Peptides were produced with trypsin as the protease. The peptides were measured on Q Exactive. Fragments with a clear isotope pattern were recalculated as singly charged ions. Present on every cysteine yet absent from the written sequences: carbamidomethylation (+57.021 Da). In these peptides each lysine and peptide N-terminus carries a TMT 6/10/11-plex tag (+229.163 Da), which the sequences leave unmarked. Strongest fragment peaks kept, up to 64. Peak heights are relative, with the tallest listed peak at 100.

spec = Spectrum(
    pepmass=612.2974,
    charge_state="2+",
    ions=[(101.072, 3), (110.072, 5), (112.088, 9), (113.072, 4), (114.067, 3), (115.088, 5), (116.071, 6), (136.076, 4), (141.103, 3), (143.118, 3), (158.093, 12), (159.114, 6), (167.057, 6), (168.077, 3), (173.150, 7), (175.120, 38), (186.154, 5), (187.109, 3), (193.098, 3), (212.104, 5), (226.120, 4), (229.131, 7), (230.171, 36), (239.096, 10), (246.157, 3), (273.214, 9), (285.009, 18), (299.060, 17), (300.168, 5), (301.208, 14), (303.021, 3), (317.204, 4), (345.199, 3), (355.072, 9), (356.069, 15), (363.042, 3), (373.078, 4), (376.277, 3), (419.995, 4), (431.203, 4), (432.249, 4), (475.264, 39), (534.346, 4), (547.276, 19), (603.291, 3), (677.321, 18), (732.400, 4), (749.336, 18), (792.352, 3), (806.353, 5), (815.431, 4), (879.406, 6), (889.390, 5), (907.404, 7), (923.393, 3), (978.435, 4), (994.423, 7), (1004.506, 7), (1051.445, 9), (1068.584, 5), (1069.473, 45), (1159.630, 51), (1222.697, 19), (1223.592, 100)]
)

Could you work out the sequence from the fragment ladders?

With m/z 612.2974 and charge 2+, the precursor has a neutral mass of 1222.580 Da.

The y series is read from the C-terminus and starts from water plus a proton (19.018):
y1 175.120: +156.102 = R
y2 246.157: +71.037 = A
y(n) 475.264: +229.107 = a gap, perhaps Q + T
y(n) 677.321: +202.057 = a gap, perhaps D + S
y(n) 792.352: +115.031 = D
y(n) 923.393: +131.041 = M
Interval from the last y ion to the full peptide (MH+): 300.19 = A with the terminal +229.16

Beginning at a proton (1.007), read the b ions from the N-terminus:
b1 301.208: +300.201 = A with the terminal +229.16
b2 432.249: +131.041 = M
b3 547.276: +115.027 = D
b5 749.336: +202.060 = a gap, perhaps A + M, or D + S
b6 806.353: +57.017 = G
b7 907.404: +101.051 = T
b8 978.435: +71.031 = A
(MH+ - H2O) less the final b ion: 227.14 = a gap, perhaps A + R, or L/I + N, or Q + V

What the steps support is AMD{202.060}GTAAR; they leave the rest open.

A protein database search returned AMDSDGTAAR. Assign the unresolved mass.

The gap of 202.060 is SD, calculated 202.059.
The whole peptide comes to 1222.581 Da, against 1222.580 measured.

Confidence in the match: 99%
Marked peaks: immonium R-NH3 = 112.09, y1-NH3+ = 158.09, y1+ = 175.12, y2-NH3+ = 229.13, whole tag = 230.17, y2+ = 246.16, a1+ = 273.21, y3-NH3+ = 300.17, b1+ = 301.21, b2+ = 432.25, y5+ = 475.26, b3+ = 547.28, p-H2O++ = 603.29, y7+ = 677.32, b5+ = 749.34, y8+ = 792.35, b6+ = 806.35, a7+ = 879.41, b7-H2O+ = 889.39, b7+ = 907.40, y9+ = 923.39, b8+ = 978.44, p+ = 1223.59